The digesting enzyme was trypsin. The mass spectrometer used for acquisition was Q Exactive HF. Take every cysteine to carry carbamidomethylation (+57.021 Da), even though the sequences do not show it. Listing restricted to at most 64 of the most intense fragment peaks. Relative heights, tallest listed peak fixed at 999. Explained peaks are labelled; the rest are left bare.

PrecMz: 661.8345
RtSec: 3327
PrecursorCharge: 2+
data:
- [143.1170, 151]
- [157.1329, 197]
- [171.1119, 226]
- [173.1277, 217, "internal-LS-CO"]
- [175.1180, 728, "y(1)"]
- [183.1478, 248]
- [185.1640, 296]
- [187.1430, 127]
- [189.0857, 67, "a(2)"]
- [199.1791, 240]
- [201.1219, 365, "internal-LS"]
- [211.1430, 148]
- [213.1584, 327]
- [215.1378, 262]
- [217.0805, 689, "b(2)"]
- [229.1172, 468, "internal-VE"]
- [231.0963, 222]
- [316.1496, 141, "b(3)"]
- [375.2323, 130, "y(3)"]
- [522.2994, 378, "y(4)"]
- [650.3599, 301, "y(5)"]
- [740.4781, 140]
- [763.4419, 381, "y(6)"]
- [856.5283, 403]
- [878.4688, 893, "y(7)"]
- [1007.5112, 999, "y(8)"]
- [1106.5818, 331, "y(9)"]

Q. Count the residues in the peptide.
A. It contains 11 residues.

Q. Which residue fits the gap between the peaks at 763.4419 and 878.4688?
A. Measured gap 115.0269 versus residue mass 115.0269: a match to aspartate (D).

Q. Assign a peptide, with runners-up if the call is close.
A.
1) TDVEDLQFLSR | very high

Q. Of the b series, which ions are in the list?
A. b2 and b3.

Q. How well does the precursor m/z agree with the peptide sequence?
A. Theoretical m/z 661.8330; mass error +2.3 ppm.